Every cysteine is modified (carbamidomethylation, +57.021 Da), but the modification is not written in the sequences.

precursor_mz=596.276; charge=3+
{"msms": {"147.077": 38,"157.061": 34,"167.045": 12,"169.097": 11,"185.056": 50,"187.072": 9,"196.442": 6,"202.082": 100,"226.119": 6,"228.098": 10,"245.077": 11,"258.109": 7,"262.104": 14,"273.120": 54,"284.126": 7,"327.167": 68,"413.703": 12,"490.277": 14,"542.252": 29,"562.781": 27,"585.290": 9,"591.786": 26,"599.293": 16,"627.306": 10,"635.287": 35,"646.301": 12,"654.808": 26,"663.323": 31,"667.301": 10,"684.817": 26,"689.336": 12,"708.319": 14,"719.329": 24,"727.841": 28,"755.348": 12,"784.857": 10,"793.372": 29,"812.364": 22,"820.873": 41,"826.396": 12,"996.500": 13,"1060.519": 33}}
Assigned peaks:
147.077 y1 +Q
262.104 y2 +D
708.319 y12(2+)
793.372 y14(2+) +AV
202.082 b2 +SN
273.120 b3 +A
1060.519 b10
599.293 b11(2+) +H
663.323 b12(2+) +Q
727.841 b13(2+) +E
820.873 b15(2+) +AD
245.077 y2-NH3
784.857 y14-NH3(2+)
185.056 b2-NH3
654.808 b12-NH3(2+)
719.329 b13-NH3(2+)
812.364 b15-NH3(2+)
169.097 int(AP)
187.072 int(AD)
258.109 int(QE)
490.277 int(AVYR)
Matches:
1. SNAVYRAPSNHQEADQ - 99%
Modified residues: none
Theoretical neutral mass: 1785.8030 Da
Share of listed intensity explained: 60%
Cleavages seen: 9 of 15
Protein match: Equilibrative nucleoside transporter 3 (Slc29a3, Q99P65)
Observed mass: 1785.806 Da
Order taken from the database: S1-N2, Y5-N10

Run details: No protease was used to prepare these peptides. Run on Q Exactive.